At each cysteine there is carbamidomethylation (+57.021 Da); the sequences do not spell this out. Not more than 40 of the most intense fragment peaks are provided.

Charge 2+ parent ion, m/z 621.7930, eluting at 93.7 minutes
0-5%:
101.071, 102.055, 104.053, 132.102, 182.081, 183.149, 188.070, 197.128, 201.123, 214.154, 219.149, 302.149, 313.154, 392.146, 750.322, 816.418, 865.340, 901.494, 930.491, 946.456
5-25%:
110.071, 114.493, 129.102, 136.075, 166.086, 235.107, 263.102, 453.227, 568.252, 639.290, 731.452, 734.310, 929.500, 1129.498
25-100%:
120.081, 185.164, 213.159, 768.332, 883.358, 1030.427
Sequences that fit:
  LVFDEADRMF - firm
PTMs: none | Elemental formula: C56H83N13O17S | Theoretical neutral mass: 1241.5751 Da | Cleavages seen: 9 of 9 | Organism: Homo sapiens | Order not shown by the fragments: none
Peak identities:
166.086  y1
453.227  y3
568.252  y4
639.290  y5
768.332  y6
883.358  y7
1030.427  y8
1129.498  y9
213.159  b2
946.456  b8
750.322  y6-H2O
185.164  a2
235.107  internal-FD-CO
263.102  internal-FD
392.146  internal-FDE
102.055  Imm-E
104.053  Imm-M
120.081  Imm-F

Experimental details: The sample was prepared from Homo sapiens. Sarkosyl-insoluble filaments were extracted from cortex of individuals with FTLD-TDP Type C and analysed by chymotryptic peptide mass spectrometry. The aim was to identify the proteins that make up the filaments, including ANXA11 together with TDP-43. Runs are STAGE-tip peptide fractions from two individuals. Experimental condition: material: prefrontal cortex, sarkosyl-insoluble filament extract; clinical group: FTLD-TDP type C; extract: sarkosyl-insoluble, chymotrypsin digest; fraction: 4. Proteins were subjected to digestion with chymotrypsin. Fragmentation by HCD; spectra measured on Q Exactive Plus.